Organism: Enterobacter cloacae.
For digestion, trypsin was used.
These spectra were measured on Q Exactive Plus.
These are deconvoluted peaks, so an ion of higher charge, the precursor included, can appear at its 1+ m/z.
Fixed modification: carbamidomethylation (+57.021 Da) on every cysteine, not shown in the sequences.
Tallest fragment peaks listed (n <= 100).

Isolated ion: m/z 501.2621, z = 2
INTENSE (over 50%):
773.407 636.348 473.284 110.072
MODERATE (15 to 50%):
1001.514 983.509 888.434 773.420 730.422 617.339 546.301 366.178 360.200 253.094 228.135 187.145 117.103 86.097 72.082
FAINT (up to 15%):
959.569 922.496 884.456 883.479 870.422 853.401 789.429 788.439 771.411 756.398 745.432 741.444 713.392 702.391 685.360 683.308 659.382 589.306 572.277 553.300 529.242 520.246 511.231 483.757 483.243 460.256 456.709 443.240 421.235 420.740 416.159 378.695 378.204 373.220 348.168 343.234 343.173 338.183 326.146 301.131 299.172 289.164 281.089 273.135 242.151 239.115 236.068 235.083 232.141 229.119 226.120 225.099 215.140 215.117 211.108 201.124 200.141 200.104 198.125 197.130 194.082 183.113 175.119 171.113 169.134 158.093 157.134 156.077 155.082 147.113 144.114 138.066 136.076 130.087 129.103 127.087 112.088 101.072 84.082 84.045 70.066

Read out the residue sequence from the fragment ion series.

The precursor is at m/z 501.2621, its charge is 2+, and its neutral mass is 1000.510 Da.

Start at 19.018 (water plus a proton) and follow the y series from the C-terminus:
y1 175.119: +156.101 = R
y2 232.141: +57.022 = G
y3 360.200: +128.059 = Q
y4 473.284: +113.084 = L/I
y5 636.348: +163.064 = Y
y6 773.407: +137.059 = H
y7 888.434: +115.027 = D
Mass difference, last y ion to MH+: 113.08 = L/I

The b ladder begins at 1.007 (a proton) and is read from the N-terminus:
b2 229.119: +228.112 = maybe D + L/I, or E + V, or M + P; order not shown
b3 366.178: +137.059 = H
b4 529.242: +163.064 = Y

LDHYIQGR matches; calculated mass 1000.509 Da. The steps do not tell L from I, so the letters chosen there are not shown by the ladders.

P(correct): 99%
Identified fragments: 636.348: y5; 773.407: y6; 110.072: H immonium; 473.284: y4; 888.434: y7; 1001.514: precursor; 366.178: b3; 86.097: L/I immonium; 253.094: internal DH; 360.200: y3; 348.168: b3-H2O; 175.119: y1; 273.135: internal HY-CO; 211.108: b2-H2O; 301.131: internal HY; 870.422: y7-H2O; 299.172: internal IQG; 232.141: y2; 529.242: b4; 416.159: internal DHY; 201.124: a2; 112.088: R-NH3 immonium; 343.173: y3-NH3; 158.093: y1-NH3; 225.099: internal DH-CO; 101.072: Q immonium; 136.076: Y immonium; 84.045: Q-NH3 immonium; 242.151: internal IQ; 511.231: b4-H2O; 229.119: b2; 338.183: a3; 215.117: y2-NH3; 378.695: y6-NH3++